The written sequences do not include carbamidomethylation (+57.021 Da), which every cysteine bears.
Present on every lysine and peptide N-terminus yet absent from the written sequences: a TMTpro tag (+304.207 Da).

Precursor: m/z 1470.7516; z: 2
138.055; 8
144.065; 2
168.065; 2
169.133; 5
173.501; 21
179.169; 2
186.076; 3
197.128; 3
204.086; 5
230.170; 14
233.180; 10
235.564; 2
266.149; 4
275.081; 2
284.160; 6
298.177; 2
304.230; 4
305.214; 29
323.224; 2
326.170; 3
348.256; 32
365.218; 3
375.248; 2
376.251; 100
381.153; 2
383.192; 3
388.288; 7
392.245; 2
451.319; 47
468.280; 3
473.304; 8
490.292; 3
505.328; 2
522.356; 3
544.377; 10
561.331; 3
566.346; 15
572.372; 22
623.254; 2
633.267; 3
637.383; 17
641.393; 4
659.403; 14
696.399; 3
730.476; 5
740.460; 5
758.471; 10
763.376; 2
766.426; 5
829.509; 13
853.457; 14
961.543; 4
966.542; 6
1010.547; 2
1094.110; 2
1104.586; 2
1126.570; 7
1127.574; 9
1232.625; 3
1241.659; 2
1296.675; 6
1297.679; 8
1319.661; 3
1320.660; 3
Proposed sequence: APVSVACGGESPLDGICLSEADK
Assignment confidence: 99%
Error: +0.7 ppm; Matched intensity: 76%; Backbone bonds with an ion: 16 of 22; Species: Rattus norvegicus; Measured neutral mass: 2939.489 Da
Annotation: 451.319 (y1) | 566.346 (y2) | 637.383 (y3) | 766.426 (y4) | 853.457 (y5) | 966.542 (y6) | 1126.570 (y7) | 1296.675 (y9) | 376.251 (b1) | 473.304 (b2) | 572.372 (b3) | 659.403 (b4) | 758.471 (b5) | 829.509 (b6) | 1232.625 (b10) | 1319.661 (b11) | 641.393 (b4-18) | 740.460 (b5-18) | 348.256 (a1) | 544.377 (a3) | 730.476 (a5) | 169.133 (int(PV-28)) | 197.128 (int(PV)) | 266.149 (int(PVS-18)) | 275.081 (int(CGG)) | 284.160 (int(PVS)) | 298.177 (int(SPL)) | 326.170 (int(PLD)) | 383.192 (int(PLDG)) | 305.214 (whole tag) | 1127.574 (y7+i) | 1297.679 (y9+i) | 1320.660 (b11+i)

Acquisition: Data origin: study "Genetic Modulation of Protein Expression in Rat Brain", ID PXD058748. Organism(s): Rattus norvegicus. Sample details: material: whole brain. Protease for the digest: trypsin. Peptides were fragmented with HCD and the spectra were recorded on Orbitrap Fusion.